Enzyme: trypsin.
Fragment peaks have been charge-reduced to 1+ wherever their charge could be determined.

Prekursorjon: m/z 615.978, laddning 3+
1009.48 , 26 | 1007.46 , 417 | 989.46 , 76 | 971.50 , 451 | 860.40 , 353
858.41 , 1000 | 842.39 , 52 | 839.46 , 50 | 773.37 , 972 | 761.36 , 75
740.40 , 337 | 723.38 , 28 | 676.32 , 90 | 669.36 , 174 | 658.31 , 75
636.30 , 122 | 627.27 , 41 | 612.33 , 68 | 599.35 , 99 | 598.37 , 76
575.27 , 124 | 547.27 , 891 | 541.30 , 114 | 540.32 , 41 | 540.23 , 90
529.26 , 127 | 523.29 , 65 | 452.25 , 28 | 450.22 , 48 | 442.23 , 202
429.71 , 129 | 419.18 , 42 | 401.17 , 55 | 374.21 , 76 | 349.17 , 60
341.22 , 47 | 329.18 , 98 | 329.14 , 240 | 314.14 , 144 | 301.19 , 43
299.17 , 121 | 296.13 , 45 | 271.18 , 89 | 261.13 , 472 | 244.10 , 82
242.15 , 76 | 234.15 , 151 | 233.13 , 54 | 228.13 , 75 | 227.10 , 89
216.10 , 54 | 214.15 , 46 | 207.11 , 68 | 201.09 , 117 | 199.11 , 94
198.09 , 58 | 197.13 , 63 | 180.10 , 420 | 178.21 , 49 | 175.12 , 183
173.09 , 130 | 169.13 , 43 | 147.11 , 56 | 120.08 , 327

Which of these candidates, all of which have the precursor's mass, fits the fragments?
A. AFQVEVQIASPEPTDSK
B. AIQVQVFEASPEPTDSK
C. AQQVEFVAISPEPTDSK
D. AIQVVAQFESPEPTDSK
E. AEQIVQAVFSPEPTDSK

The answer is AEQIVQAVFSPEPTDSK, option E. A count of matched b and y ions gives 9 for A, 9 for B, 8 for C, 8 for D and 16 for E.

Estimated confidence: very strong
Labelled peaks:
120.08  imm(F)
147.11  y1
173.09  a2
199.11  internal PT
201.09  b2
214.15  internal QI-CO
227.10  internal PE
228.13  internal VQ
234.15  y2
242.15  internal QI
296.13  internal SPE-H2O
299.17  internal VQA
314.14  internal SPE
329.14  b3
341.22  internal QIV
349.17  y3
401.17  internal PTDS
442.23  b4
450.22  y4
523.29  b5-H2O
529.26  y5-H2O
540.23  internal PEPTD
541.30  b5
547.27  y5
627.27  internal PEPTDS
658.31  y6-H2O
669.36  b6
676.32  y6
740.40  b7
773.37  y7
839.46  b8
842.39  y8-H2O
860.40  y8
989.46  y9-H2O
1007.46  y9